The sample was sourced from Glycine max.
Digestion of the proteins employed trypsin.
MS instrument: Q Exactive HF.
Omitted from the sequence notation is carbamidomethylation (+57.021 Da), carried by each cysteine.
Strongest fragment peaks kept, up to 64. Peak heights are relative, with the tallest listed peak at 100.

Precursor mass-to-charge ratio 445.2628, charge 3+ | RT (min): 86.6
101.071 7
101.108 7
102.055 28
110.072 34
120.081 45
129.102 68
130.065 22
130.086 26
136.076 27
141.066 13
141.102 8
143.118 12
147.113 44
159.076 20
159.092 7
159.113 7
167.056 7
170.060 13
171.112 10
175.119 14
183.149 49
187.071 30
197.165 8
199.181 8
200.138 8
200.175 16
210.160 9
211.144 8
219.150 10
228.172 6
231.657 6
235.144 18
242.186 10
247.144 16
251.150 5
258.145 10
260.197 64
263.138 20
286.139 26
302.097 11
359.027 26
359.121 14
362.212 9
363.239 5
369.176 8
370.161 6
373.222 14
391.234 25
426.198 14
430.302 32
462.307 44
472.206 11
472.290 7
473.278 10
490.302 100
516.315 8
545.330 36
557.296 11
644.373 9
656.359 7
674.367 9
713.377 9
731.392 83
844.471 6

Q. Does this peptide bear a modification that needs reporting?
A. None.

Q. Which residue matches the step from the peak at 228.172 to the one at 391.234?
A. The residue mass of tyrosine (Y) is 163.063, which matches the gap of 163.062.

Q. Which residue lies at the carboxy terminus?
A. Residue: lysine (K).

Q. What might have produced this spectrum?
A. KVYVIGEDGILK
How sure: 0.99

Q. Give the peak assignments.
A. a1 at 101.108, imm. E at 102.055, y1-H2O at 129.102, y1-NH3 at 130.086, imm. Y at 136.076, IG-CO internal at 143.118, y1 at 147.113, GE-CO internal at 159.076, IG internal at 171.112, GE internal at 187.071, a2 at 200.175, b2-H2O at 210.160, b2-NH3 at 211.144, b2 at 228.172, VY-CO internal at 235.144, y2-H2O at 242.186, y2 at 260.197, VY internal at 263.138, DGI internal at 286.139, GED internal at 302.097, GEDG internal at 359.121, a3 at 363.239, b3-H2O at 373.222, b3 at 391.234, y4 at 430.302, a4 at 462.307, b4-H2O at 472.290, b4-NH3 at 473.278, b4 at 490.302, y5 at 545.330, y6-H2O at 656.359, y6 at 674.367, y7-H2O at 713.377, y7 at 731.392, y8 at 844.471

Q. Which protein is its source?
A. phosphoglycolate phosphatase (LOC100820476, I1L677), residues 172 to 183 (shared; other genes: 2).

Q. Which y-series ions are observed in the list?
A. y1, y2, y4, y5, y6, y7 and y8.